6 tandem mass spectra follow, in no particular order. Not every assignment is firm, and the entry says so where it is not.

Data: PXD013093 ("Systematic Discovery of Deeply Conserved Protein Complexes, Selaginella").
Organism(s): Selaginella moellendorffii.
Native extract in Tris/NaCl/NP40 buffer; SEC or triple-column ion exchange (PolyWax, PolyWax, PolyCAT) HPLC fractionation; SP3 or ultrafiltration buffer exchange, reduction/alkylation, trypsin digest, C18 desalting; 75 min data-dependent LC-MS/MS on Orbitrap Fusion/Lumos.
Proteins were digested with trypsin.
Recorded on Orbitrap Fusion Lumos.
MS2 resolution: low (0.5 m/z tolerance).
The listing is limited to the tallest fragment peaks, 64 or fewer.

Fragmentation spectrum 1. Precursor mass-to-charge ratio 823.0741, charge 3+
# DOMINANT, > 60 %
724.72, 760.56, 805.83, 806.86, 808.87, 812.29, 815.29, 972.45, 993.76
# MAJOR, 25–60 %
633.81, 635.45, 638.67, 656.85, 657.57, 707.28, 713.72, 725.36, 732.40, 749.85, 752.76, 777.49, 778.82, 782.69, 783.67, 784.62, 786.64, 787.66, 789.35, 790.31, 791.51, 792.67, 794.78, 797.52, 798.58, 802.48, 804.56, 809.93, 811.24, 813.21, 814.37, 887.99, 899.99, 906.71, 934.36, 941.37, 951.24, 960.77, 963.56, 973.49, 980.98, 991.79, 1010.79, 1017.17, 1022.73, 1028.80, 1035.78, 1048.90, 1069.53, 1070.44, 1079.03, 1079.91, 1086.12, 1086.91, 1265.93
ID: unassigned

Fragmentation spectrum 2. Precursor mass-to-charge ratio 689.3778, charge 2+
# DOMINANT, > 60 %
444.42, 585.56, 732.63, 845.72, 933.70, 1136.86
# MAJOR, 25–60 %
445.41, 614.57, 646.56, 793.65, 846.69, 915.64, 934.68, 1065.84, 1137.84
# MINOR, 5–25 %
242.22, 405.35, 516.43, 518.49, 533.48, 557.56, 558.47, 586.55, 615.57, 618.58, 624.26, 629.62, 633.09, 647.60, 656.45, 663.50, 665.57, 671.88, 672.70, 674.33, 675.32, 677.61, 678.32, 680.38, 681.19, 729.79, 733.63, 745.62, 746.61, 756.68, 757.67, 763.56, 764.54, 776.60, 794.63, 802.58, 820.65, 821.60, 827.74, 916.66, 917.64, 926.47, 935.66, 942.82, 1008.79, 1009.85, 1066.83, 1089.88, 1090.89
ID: no confident match

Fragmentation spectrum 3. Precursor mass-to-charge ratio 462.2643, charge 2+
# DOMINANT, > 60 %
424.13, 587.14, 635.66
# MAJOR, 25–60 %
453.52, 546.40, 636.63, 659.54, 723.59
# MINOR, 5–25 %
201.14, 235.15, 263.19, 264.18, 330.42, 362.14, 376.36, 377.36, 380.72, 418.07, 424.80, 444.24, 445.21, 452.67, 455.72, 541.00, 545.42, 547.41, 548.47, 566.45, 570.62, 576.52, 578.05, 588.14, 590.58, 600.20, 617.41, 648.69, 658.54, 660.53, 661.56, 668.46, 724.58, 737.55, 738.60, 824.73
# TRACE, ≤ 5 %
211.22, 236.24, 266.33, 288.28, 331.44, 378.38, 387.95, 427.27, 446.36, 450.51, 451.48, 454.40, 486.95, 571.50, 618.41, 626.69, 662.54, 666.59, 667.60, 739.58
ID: no confident match

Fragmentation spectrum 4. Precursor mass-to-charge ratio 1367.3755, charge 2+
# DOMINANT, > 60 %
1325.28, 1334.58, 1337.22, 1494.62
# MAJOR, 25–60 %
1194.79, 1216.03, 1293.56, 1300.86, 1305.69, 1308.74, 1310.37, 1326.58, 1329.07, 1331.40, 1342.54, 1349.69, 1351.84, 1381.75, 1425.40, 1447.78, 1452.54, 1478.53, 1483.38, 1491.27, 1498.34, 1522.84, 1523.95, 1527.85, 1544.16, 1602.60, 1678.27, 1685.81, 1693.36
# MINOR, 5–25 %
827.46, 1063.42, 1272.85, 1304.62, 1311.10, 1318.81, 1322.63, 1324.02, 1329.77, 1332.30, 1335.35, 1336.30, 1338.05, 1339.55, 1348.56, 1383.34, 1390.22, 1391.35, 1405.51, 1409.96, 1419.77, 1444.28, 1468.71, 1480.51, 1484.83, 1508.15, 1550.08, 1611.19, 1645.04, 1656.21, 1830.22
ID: none found

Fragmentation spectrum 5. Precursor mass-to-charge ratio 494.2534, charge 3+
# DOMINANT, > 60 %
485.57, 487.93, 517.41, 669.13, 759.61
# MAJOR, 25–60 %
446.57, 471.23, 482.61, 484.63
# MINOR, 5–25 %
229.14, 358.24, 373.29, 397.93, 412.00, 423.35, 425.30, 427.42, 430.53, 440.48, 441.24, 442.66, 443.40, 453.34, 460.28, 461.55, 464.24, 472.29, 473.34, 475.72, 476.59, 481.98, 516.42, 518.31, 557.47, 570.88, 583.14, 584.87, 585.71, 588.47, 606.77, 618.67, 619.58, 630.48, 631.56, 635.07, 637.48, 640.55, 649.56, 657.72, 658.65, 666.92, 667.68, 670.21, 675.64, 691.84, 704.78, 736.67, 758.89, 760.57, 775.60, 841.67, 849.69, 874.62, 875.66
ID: not identified

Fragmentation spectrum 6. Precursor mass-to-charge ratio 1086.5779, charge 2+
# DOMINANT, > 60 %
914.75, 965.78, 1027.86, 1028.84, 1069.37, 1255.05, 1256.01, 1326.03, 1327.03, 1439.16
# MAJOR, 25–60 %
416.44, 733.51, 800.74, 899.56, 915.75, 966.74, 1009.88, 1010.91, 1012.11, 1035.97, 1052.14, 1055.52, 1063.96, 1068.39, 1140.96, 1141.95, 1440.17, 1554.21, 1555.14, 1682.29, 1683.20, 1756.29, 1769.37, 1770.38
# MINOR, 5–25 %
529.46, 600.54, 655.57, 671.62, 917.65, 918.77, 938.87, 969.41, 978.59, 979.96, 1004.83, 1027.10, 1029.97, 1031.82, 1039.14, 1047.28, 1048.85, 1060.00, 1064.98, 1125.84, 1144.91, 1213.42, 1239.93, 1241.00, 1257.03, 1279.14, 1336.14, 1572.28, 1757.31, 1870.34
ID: unknown